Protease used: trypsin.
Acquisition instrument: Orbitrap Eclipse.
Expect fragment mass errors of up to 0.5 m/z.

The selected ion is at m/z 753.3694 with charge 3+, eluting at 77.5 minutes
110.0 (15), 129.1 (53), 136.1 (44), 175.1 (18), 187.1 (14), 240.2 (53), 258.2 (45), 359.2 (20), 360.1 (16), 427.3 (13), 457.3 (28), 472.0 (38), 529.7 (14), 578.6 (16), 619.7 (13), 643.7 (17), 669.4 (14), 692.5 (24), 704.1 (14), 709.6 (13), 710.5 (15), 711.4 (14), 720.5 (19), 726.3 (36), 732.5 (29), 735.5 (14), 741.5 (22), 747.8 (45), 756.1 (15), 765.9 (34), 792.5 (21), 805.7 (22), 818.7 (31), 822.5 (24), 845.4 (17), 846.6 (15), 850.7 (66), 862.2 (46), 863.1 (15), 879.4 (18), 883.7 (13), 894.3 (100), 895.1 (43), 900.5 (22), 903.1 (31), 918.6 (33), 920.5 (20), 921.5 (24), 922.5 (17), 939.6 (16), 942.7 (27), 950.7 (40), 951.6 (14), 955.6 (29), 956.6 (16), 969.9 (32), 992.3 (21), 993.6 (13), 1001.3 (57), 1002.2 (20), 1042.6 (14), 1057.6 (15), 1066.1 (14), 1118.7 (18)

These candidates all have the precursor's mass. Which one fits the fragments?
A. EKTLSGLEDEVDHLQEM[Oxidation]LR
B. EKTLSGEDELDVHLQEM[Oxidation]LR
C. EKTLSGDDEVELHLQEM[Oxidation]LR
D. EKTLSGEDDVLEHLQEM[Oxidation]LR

A = EKTLSGLEDEVDHLQEM[Oxidation]LR. Matched b and y ions per candidate: 17 for A, 14 for B, 14 for C and 13 for D.

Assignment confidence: 99%
Marked peaks: {"y15²⁺": 894.3, "y14²⁺": 850.7, "y17²⁺": 1001.3, "b2-H2O": 240.2, "b2": 258.2, "p-H2O³⁺": 747.8, "y16²⁺": 950.7, "y7²⁺": 472.0, "y7": 942.7, "y5": 692.5, "b3": 359.2, "y1": 175.1, "y10²⁺": 643.7, "immonium H": 110.0, "y8": 1057.6, "b18²⁺": 1042.6}